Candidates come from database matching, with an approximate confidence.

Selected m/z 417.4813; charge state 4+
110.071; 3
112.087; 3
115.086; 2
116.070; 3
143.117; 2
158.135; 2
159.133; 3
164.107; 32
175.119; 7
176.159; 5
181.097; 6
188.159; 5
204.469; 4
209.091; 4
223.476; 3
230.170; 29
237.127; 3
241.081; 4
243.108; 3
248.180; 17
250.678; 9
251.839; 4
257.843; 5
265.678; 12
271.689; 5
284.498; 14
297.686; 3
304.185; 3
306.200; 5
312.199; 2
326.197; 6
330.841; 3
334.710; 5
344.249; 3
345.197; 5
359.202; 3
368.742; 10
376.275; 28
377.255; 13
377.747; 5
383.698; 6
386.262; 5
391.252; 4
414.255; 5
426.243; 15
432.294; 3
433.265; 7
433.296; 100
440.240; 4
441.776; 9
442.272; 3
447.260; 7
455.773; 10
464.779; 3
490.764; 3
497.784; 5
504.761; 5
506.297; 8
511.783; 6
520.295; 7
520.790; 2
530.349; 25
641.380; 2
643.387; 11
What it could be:
* (+229.16)-RRS(+79.97)GLEEPGK(+229.16) (very strong, 99%)
Modifications: a TMT 6/10/11-plex tag on the N-terminus, phosphorylation on S3 and a TMT 6/10/11-plex tag on K10
Molecular formula: C62[13C]8H122N19[15N]2O23P
Precursor error: -0.5 ppm
Bond coverage: 8 of 9
Protein: Liprin-alpha-3 (PPFIA3, O75145)
Taxon: Homo sapiens
Precursor neutral mass: 1665.896 Da
Residues the ladder does not order: R1-R2
Ion assignments:
110.071; 3 "n/a"
112.087; 3 "Imm-R-NH3"
115.086; 2 "n/a"
116.070; 3 "n/a"
143.117; 2 "n/a"
158.135; 2 "n/a"
159.133; 3 "n/a"
164.107; 32 "n/a"
175.119; 7 "n/a"
176.159; 5 "n/a"
181.097; 6 "n/a"
188.159; 5 "n/a"
204.469; 4 "n/a"
209.091; 4 "n/a"
223.476; 3 "n/a"
230.170; 29 "cleaved tag"
237.127; 3 "b3+++"
241.081; 4 "n/a"
243.108; 3 "n/a"
248.180; 17 "n/a"
250.678; 9 "n/a"
251.839; 4 "n/a"
257.843; 5 "n/a"
265.678; 12 "y3++"
271.689; 5 "b2++"
284.498; 14 "n/a"
297.686; 3 "n/a"
304.185; 3 "n/a"
306.200; 5 "b3-H3PO4++"
312.199; 2 "n/a"
326.197; 6 "n/a"
330.841; 3 "n/a"
334.710; 5 "b4-H3PO4++"
344.249; 3 "n/a"
345.197; 5 "n/a"
359.202; 3 "n/a"
368.742; 10 "n/a"
376.275; 28 "y1"
377.255; 13 "n/a"
377.747; 5 "n/a"
383.698; 6 "b4++"
386.262; 5 "n/a"
391.252; 4 "b5-H3PO4++"
414.255; 5 "n/a"
426.243; 15 "n/a"
432.294; 3 "n/a"
433.265; 7 "n/a"
433.296; 100 "y2"
440.240; 4 "b5++"
441.776; 9 "n/a"
442.272; 3 "n/a"
447.260; 7 "n/a"
455.773; 10 "b6-H3PO4++"
464.779; 3 "n/a"
490.764; 3 "n/a"
497.784; 5 "n/a"
504.761; 5 "b6++"
506.297; 8 "n/a"
511.783; 6 "n/a"
520.295; 7 "b7-H3PO4++"
520.790; 2 "n/a"
530.349; 25 "y3"
641.380; 2 "y4-H2O"
643.387; 11 "n/a"

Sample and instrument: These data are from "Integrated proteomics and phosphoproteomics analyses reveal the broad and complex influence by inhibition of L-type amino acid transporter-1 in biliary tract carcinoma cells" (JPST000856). This sample is of Homo sapiens origin. Sample details: strain: KKU-100; material: biliary tract cancer cells; extract: IMAC phosphopeptide enrichment. Proteins were proteolysed with trypsin. The peptides were measured on Q Exactive.